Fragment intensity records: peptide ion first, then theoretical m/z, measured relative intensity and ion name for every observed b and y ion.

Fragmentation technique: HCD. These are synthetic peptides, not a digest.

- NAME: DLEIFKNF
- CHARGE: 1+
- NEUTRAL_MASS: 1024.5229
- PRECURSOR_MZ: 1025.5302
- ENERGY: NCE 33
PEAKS
* 229.118|38 <b2>
* 280.129|7 <y2>
* 358.161|100 <b3>
* 408.224|20 <y3>
* 471.245|20 <b4>
* 555.293|8 <y4>
* 618.313|3 <b5>
* 668.377|2 <y5>
* 860.451|4 <b7>

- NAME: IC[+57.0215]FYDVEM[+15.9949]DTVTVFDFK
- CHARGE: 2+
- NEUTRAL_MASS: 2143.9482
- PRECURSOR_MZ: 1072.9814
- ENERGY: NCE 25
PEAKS
* 147.113|5 <y1>
* 274.122|60 <b2>
* 294.181|28 <y2>
* 409.208|33 <y3>
* 421.190|44 <b3>
* 556.277|100 <y4>
* 584.254|14 <b4>
* 655.345|24 <y5>
* 699.281|26 <b5>
* 756.393|60 <y6>
* 781.358|2 <y13(2+)>
* 798.349|23 <b6>
* 855.461|11 <y7>
* 862.890|4 <y14(2+)>
* 927.392|14 <b7>
* 936.424|21 <y15(2+)>
* 956.509|11 <y8>
* 1016.439|15 <y16(2+)>
* 1071.536|24 <y9>
* 1074.427|7 <b8>
* 1189.454|5 <b9>
* 1218.571|31 <y10>
* 1290.502|2 <b10>
* 1347.614|64 <y11>
* 1389.570|10 <b11>
* 1446.682|20 <y12>
* 1490.618|2 <b12>
* 1561.709|24 <y13>
* 1724.772|6 <y14>
* 1871.841|7 <y15>

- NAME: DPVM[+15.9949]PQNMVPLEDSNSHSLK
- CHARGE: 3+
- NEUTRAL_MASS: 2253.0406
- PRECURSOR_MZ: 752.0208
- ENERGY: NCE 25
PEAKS
* 147.113|3 <y1>
* 213.087|4 <b2>
* 260.197|1 <y2>
* 312.155|13 <b3>
* 347.229|3 <y3>
* 386.701|1 <y7(2+)>
* 444.215|1 <y8(2+)>
* 459.191|23 <b4>
* 484.288|1 <y4>
* 508.736|2 <y9(2+)>
* 565.278|2 <y10(2+)>
* 571.320|1 <y5>
* 613.804|77 <y11(2+)>
* 663.338|3 <y12(2+)>
* 684.302|2 <b6>
* 772.395|7 <y7>
* 785.880|2 <y14(2+)>
* 798.345|42 <b7>
* 849.909|1 <y15(2+)>
* 887.422|10 <y8>
* 898.436|43 <y16(2+)>
* 929.386|33 <b8>
* 971.953|15 <y17(2+)>
* 997.933|1 <b18(2+)>
* 1016.464|12 <y9>
* 1021.488|1 <y18(2+)>
* 1028.454|23 <b9>
* 1129.548|7 <y10>
* 1226.601|100 <y11>
* 1325.670|4 <y12>
* 1570.753|2 <y14>